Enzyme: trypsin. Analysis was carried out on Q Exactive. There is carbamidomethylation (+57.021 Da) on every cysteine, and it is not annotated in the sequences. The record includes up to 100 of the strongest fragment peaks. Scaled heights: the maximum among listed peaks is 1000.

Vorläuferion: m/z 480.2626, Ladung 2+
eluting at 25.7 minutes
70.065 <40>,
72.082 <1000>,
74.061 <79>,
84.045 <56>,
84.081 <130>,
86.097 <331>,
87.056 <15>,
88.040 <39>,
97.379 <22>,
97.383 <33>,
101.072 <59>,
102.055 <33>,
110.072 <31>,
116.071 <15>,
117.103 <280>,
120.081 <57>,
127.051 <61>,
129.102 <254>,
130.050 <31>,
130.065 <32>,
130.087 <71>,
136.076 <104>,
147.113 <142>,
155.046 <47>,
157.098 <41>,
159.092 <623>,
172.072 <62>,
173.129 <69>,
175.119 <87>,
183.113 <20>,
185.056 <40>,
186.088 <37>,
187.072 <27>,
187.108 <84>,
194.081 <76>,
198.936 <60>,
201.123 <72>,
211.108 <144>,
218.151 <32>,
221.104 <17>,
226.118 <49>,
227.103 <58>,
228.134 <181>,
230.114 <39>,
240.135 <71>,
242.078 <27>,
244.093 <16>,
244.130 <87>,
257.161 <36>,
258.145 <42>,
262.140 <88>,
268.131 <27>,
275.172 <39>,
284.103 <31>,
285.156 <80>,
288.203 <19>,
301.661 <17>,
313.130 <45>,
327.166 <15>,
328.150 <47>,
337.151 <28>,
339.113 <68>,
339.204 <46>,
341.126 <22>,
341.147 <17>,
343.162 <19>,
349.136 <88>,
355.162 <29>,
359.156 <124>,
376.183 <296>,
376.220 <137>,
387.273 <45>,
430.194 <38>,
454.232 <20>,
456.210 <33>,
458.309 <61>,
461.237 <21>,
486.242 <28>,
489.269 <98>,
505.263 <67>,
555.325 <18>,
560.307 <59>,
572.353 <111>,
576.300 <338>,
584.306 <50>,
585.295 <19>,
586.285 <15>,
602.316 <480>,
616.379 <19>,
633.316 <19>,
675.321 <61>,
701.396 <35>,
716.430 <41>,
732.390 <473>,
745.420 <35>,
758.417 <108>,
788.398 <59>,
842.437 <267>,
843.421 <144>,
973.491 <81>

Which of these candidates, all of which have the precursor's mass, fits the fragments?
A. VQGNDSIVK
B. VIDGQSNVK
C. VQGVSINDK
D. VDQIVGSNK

Choice C, VQGVSINDK.

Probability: 0.99
Ions assigned: 147.113 = y1, 262.140 = y2, 376.183 = y3, 489.269 = y4, 576.300 = y5, 732.390 = y7, 228.134 = b2, 285.156 = b3, 129.102 = y1-H2O, 130.087 = y1-NH3, 244.130 = y2-H2O, 359.156 = y3-NH3, 842.437 = y8-H2O, 843.421 = y8-NH3, 211.108 = b2-NH3, 268.131 = b3-NH3, 454.232 = b5-NH3, 257.161 = a3, 157.098 = GV internal, 173.129 = SI-CO internal, 183.113 = SI-H2O internal, 186.088 = QG internal, 187.108 = VS internal, 201.123 = SI internal, 343.162 = IND internal, 430.194 = SIND internal, 72.082 = Imm-V, 84.045 = Imm-Q-NH3, 84.081 = Imm-K-NH3, 86.097 = Imm-L/I, 87.056 = Imm-N, 88.040 = Imm-D, 101.072 = Imm-Q